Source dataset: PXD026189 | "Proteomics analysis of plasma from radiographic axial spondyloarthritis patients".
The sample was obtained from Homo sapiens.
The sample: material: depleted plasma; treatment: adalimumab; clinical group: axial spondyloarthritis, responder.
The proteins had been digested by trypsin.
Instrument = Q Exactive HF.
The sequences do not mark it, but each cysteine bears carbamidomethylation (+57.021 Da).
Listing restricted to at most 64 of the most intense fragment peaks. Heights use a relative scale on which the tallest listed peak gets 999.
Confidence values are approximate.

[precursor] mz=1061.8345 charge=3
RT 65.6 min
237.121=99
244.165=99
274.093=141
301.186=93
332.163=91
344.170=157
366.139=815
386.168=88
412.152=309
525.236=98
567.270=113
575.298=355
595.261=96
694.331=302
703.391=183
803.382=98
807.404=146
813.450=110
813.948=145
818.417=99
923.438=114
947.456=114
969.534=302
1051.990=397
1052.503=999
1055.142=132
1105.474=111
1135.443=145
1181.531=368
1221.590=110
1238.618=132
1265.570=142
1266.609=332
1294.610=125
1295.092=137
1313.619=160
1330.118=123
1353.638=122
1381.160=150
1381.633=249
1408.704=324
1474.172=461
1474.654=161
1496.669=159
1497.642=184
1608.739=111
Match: TYM(+15.99)LAFDVNDEKNW(+31.99)GLSVYADKPETTK
Chance of being right: 0.35
Measured neutral mass: 3182.482 Da
Ion assignments: [(575.298, "y5"), (703.391, "y6"), (818.417, "y7"), (1052.503, "y9"), (1238.618, "y11"), (1408.704, "y13"), (1294.610, "y22²⁺"), (1330.118, "y23²⁺"), (412.152, "b3"), (525.236, "b4"), (1221.590, "y11-NH3"), (237.121, "a2"), (332.163, "internal M(+15.99)LA")]